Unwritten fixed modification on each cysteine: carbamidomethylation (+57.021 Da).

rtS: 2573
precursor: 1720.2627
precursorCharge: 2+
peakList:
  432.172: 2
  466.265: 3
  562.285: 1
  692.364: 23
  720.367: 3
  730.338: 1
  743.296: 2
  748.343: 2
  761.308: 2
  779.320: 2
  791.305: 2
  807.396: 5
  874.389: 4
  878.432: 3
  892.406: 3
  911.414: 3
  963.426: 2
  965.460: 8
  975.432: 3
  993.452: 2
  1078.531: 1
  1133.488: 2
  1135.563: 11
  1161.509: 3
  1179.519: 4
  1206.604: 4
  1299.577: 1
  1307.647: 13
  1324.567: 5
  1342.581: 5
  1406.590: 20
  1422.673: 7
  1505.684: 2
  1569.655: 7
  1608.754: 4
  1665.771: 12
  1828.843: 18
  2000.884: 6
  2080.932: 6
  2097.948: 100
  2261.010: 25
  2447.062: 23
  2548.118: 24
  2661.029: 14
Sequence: SENTPSYLTGEYPGDYGWDTAGLSADPETFAK, probability 0.99
PTMs: none
Molecular formula: C153H215N35O56
Mass error: +1.6 ppm
Explained intensity: 85%
Bonds covered: 20 of 31
Cleavage: one end was not made by the enzyme
Order taken from the database: S1-T4, P5-Y7, G10-E11, G14-D15, P27-E28, T29-K32
Identified fragments: 432.172 -> b4, 466.265 -> y4, 562.285 -> internal PSYLT, 692.364 -> y6, 761.308 -> b7-H2O, 779.320 -> b7, 807.396 -> y7, 874.389 -> b8-H2O, 878.432 -> y8, 892.406 -> b8, 963.426 -> y18-H2O++, 965.460 -> y9, 975.432 -> b9-H2O, 993.452 -> b9, 1078.531 -> y10, 1135.563 -> y11, 1161.509 -> b11-H2O, 1179.519 -> b11, 1206.604 -> y12, 1307.647 -> y13, 1324.567 -> b12-H2O, 1342.581 -> b12, 1422.673 -> y14, 1608.754 -> y15, 1665.771 -> y16, 1828.843 -> y17, 2000.884 -> y19, 2080.932 -> y20-NH3, 2097.948 -> y20, 2261.010 -> y21, 2447.062 -> y23, 2548.118 -> y24

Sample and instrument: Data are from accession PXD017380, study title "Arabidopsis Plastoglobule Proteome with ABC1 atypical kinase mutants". Sample source (organism): Arabidopsis thaliana. Sample conditions: strain: Col-0; time: 2.5 weeks growth; medium: soil, 16 hour photoperiod. Proteolysis was carried out with trypsin. The mass spectrometer was Q Exactive.